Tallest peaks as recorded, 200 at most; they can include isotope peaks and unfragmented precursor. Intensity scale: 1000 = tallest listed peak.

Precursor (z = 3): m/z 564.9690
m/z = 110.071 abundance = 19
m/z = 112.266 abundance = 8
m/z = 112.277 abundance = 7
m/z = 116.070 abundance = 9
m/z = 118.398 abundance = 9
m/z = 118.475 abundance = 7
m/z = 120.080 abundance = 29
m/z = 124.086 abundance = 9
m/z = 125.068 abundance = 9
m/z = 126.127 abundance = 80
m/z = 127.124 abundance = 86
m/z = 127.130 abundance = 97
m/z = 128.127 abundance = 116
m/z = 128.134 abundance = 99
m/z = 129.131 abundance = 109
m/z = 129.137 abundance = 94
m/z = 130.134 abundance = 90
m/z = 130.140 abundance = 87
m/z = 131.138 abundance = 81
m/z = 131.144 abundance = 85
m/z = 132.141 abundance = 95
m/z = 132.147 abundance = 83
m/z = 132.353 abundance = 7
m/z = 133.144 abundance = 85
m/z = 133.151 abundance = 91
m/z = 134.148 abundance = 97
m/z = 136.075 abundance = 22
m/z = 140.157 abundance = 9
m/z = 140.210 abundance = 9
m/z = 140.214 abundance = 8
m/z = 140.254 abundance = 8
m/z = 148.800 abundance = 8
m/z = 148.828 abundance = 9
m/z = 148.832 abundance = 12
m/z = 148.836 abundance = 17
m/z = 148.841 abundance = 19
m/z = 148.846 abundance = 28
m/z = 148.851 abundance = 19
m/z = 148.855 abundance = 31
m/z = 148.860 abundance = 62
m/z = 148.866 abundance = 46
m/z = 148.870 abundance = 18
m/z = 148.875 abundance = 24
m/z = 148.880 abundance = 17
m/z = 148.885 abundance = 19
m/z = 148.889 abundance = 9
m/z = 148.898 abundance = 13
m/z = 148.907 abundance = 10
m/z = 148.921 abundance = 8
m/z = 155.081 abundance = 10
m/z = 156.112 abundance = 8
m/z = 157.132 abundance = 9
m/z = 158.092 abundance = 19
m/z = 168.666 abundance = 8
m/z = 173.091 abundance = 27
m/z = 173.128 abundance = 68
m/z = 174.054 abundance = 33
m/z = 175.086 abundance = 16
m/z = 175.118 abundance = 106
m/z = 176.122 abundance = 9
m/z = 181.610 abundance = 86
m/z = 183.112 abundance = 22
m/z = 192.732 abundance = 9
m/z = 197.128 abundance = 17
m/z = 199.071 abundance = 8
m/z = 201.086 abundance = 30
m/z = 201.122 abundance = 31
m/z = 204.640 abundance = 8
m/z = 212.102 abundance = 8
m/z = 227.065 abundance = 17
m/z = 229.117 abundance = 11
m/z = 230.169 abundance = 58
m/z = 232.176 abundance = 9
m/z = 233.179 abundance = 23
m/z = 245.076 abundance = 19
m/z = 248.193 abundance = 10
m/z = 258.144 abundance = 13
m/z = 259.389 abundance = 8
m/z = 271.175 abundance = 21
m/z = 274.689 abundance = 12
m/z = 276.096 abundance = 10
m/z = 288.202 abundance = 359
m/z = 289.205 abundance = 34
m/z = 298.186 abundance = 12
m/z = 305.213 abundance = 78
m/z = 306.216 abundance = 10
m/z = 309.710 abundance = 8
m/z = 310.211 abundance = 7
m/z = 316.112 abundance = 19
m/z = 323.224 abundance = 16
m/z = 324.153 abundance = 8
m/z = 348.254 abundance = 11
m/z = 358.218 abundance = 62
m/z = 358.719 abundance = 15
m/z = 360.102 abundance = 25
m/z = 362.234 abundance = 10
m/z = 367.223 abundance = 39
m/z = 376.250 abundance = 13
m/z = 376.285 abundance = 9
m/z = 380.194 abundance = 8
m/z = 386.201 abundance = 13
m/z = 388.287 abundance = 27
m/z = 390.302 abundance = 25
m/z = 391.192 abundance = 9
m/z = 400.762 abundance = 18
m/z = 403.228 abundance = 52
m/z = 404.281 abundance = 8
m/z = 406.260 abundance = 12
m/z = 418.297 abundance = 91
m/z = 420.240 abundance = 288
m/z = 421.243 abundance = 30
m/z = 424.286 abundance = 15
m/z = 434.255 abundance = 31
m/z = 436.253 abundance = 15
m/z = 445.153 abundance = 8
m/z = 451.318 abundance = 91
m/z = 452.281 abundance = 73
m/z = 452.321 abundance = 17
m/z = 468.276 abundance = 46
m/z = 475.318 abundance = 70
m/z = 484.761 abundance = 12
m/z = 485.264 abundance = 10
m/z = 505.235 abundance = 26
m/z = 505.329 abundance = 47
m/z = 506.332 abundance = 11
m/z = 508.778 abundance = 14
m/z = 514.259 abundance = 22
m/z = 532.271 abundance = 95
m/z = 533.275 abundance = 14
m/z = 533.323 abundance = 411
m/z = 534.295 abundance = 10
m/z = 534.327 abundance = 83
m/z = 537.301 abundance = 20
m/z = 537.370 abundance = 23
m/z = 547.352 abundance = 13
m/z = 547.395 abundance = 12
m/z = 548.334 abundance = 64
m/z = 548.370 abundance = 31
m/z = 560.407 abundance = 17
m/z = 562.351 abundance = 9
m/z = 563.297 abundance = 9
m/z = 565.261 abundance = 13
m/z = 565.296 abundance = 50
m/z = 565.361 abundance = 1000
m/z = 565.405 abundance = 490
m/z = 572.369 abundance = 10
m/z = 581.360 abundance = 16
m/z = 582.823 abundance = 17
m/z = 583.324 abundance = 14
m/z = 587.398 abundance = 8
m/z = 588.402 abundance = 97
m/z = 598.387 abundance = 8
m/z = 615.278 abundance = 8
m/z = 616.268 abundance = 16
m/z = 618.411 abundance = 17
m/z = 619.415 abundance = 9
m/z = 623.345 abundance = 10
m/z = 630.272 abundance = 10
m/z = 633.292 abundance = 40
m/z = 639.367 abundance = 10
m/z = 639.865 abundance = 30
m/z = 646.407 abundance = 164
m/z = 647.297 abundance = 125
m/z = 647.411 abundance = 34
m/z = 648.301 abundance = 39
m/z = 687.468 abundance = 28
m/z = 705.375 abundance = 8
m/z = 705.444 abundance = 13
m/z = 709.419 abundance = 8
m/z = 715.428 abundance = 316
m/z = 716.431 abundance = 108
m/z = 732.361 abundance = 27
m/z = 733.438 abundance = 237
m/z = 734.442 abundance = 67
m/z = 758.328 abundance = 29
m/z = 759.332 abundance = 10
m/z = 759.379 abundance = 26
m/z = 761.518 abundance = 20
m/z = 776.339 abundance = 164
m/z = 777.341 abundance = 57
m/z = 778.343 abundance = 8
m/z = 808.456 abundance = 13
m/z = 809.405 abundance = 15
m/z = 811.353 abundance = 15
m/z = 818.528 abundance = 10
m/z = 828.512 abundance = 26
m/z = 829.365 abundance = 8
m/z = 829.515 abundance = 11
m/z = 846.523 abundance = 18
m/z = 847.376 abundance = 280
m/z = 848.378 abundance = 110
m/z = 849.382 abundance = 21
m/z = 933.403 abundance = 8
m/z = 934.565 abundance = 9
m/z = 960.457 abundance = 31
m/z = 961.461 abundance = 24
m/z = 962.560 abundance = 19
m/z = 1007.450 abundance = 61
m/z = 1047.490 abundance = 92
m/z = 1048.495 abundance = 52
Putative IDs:
1. [TMTpro]-DIISIAEDEDLR, probability 0.99
Modified residues: a TMTpro tag on the N-terminus; Elemental formula: C66[13C]7H122N16[15N]2O27; Calculated monoisotopic mass: 1691.8902 Da; Error: -3.0 ppm; Share of listed intensity explained: 58%; Bonds covered: 11 of 11; Protein match: X-ray repair cross-complementing protein 6 (XRCC6, P12956); Residues: 219-230; Precursor neutral mass: 1691.885 Da; Residues whose order the peaks leave open: none
Marked peaks: reporter 126.127, reporter 127.124, reporter 127.130, reporter 128.127, reporter 128.134, reporter 129.131, reporter 129.137, reporter 130.134, reporter 130.140, reporter 131.138, reporter 131.144, reporter 132.141, reporter 132.147, reporter 133.144, reporter 133.151, reporter 134.148, y1-NH3 158.092, internal AE-CO 173.091, internal IS-CO 173.128, y1 175.118, y1 isotope 176.122, internal IS-H2O 183.112, internal AE 201.086, internal IS 201.122, internal ED-H2O 227.065, internal DL 229.117, internal ED 245.076, y2-NH3 271.175, y2 288.202, y2 isotope 289.205, tag ion 305.213, tag ion isotope 306.216, internal AED 316.112, y5++ 324.153, internal DED 360.102, y3-NH3 386.201, y3 403.228, b1 420.240, b1 isotope 421.243, internal AEDE 445.153, a2 505.329, a2 isotope 506.332, y4-H2O 514.259, y4 532.271, y4 isotope 533.275, b2 533.323, b2 isotope 534.327, a3 618.411, a3 isotope 619.415, y5-NH3 630.272, b3 646.407, y5 647.297, b3 isotope 647.411, y5 isotope 648.301, a4 705.444, b4-H2O 715.428, b4-H2O isotope 716.431, b4 733.438, b4 isotope 734.442, y6-H2O 758.328, y6-H2O isotope 759.332, y6 776.339, y6 isotope 777.341, y6 2nd isotope 778.343, a5 818.528, b5-H2O 828.512, y7-H2O 829.365, b5-H2O isotope 829.515, b5 846.523, y7 847.376, y7 isotope 848.378, y7 2nd isotope 849.382, y8 960.457, y8 isotope 961.461, y9 1047.490, y9 isotope 1048.495

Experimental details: The biological source of the sample is Homo sapiens. Proteins were digested with trypsin. Instrument = Orbitrap Eclipse; fragmentation = HCD.